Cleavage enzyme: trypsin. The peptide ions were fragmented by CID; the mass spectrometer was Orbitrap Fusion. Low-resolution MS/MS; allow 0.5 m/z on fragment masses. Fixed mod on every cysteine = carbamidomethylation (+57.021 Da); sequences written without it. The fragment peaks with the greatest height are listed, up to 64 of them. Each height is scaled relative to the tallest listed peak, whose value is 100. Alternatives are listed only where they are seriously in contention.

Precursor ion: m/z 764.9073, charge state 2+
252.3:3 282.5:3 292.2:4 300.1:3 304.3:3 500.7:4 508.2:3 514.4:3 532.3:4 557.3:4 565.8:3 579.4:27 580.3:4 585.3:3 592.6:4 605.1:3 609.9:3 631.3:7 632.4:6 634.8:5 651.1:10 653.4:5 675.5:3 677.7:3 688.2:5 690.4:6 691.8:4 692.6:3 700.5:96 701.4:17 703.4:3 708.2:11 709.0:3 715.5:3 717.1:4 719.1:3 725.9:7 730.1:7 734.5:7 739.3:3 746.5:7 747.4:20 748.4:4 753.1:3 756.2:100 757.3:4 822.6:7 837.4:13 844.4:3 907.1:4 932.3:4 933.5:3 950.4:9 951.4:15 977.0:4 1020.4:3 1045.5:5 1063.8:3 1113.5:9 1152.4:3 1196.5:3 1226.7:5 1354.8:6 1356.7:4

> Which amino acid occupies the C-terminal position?
Arginine, symbol R.

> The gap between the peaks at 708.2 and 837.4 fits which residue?
The match is glutamate (E): gap 129.2, residue mass 129.0.

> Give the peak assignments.
756.2: parent-H2O++ | 700.5: y11++ | 579.4: y4 | 837.4: y6 | 708.2: y5 | 651.1: y10++ | 1113.5: y8-NH3 | 950.4: b8 | 1354.8: b11 | 690.4: y5-H2O | 1045.5: b9-H2O | 1226.7: b10 | 580.3: y4 13C | 565.8: y8++ | 508.2: a5 | 300.1: b3

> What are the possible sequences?
EVAVHREEIYQR
Confidence: 99%